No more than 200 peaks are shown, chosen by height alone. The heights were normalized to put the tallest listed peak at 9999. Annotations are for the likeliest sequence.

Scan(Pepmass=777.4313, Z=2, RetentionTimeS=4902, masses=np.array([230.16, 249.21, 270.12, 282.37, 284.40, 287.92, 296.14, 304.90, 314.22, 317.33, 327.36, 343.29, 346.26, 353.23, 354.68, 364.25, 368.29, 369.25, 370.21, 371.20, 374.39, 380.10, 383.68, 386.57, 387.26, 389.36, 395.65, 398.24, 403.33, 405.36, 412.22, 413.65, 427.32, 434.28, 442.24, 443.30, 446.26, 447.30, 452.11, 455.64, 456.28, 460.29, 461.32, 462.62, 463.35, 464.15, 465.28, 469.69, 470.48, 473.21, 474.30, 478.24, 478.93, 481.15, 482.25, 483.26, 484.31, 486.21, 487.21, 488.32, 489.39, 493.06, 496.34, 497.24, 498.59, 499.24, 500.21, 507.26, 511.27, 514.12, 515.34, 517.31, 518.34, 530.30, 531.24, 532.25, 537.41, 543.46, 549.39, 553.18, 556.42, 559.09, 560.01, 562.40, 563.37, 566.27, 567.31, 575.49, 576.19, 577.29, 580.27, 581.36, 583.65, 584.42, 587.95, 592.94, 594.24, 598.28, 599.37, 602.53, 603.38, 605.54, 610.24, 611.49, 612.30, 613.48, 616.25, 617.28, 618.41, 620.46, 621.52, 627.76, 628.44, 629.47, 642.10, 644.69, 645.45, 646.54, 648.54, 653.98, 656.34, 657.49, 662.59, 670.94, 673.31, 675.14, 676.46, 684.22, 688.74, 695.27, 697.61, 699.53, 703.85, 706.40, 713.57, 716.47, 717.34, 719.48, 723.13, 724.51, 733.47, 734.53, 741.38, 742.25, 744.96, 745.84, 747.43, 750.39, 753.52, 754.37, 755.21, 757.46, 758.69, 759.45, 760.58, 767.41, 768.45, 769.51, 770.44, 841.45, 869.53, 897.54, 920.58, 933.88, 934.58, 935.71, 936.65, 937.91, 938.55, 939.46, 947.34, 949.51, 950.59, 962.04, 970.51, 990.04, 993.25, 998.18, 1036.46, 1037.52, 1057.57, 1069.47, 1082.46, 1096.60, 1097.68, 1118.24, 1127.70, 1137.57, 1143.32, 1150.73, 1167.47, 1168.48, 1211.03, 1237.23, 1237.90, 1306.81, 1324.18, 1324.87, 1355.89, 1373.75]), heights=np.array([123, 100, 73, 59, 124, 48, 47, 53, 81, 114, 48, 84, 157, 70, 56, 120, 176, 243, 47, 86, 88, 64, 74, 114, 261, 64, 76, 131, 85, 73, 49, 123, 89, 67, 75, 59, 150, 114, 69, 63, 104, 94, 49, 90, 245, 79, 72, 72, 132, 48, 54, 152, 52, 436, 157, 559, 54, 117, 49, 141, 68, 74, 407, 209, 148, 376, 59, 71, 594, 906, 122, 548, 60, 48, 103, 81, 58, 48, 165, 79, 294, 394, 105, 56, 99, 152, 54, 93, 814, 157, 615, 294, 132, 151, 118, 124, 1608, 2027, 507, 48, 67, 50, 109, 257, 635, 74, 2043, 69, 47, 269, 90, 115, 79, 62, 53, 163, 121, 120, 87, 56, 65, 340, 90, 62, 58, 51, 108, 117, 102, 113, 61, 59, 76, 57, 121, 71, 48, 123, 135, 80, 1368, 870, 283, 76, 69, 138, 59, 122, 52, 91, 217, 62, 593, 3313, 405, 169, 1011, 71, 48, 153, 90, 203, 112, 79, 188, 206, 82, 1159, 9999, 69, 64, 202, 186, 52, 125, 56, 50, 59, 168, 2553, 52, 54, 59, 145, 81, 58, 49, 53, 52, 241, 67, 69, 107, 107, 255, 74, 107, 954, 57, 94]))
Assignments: 387.26 is b4-NH3, 499.24 is b5-H2O, 500.21 is b5-H2O isotope, 517.31 is b5, 518.34 is b5 isotope, 556.42 is y4, 576.19 is y10++, 598.28 is b6-H2O, 616.25 is b6, 617.28 is b6 isotope, 657.49 is y5, 768.45 is parent-H2O++, 897.54 is b9, 938.55 is y8, 939.46 is y8 isotope, 1037.52 is y9, 1150.73 is y10, 1237.90 is y11, 1324.87 is y12
Proposed sequence: TQSSLVPALTEFVR(+6.02)
Confidence: 0.99
Could also be: -
Calculated monoisotopic mass: 1552.8556 Da | Mass error: -4.9 ppm | Backbone bonds with an ion: 7 of 13 | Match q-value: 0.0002 | Protein match: Protein CutA (Cuta, Q9CQ89) | Position in protein: 123-136 | Species: Mus musculus | Residues whose order the peaks leave open: T1-Q2, P7-L9, E11-R14

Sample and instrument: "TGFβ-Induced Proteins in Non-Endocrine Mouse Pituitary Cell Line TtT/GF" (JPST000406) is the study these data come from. Sample from Mus musculus. The sample: strain: TtT/GF; material: cultured cells; silac mix: vehicle (light) and TGFβ (heavy); fraction: fraction 10. Proteolysis: trypsin. What were the spectra measured on? LTQ Orbitrap. Fragment masses are of low resolution, good to about 0.5 m/z.